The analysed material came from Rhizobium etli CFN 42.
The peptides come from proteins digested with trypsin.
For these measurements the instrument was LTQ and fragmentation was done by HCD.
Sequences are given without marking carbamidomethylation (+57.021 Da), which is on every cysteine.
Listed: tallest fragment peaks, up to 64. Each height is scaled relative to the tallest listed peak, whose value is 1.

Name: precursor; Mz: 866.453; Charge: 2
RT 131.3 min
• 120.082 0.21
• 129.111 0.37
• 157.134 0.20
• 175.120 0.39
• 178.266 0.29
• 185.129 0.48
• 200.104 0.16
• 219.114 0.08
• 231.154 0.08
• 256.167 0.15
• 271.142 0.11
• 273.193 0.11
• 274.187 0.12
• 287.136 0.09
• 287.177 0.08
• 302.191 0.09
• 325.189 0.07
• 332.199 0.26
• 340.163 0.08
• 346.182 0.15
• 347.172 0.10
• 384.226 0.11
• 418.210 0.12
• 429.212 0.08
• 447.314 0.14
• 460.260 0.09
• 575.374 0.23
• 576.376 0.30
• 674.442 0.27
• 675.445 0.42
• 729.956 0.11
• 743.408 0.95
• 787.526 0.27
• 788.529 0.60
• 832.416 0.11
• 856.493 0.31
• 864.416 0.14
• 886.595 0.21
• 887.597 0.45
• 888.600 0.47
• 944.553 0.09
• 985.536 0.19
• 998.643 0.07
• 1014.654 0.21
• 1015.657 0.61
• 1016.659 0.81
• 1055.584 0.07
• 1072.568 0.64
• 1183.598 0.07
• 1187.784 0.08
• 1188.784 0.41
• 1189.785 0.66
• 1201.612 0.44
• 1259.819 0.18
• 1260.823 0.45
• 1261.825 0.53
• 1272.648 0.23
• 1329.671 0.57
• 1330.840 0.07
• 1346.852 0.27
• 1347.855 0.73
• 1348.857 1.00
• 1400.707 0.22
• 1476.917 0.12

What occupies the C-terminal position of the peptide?
Arginine [R].

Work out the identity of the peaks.
175.120: y1; 743.408: y7; 856.493: y8; 985.536: y9; 1072.568: y10; 1201.612: y11; 1272.648: y12; 1329.671: y13; 1400.707: y14; 185.129: b2; 332.199: b3; 460.260: b5; 287.136: y2-NH3; 1183.598: y11-H2O; 157.134: a2; 200.104: internal-AGA; 347.172: internal-AFAG; 120.082: imm F

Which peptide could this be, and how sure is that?
IAFAGAESELPASAIER
Reliability: 0.99

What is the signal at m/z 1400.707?
Ion y14 is the peak at m/z 1400.707: the last 14 residues (AGAESELPASAIER), charge 1+.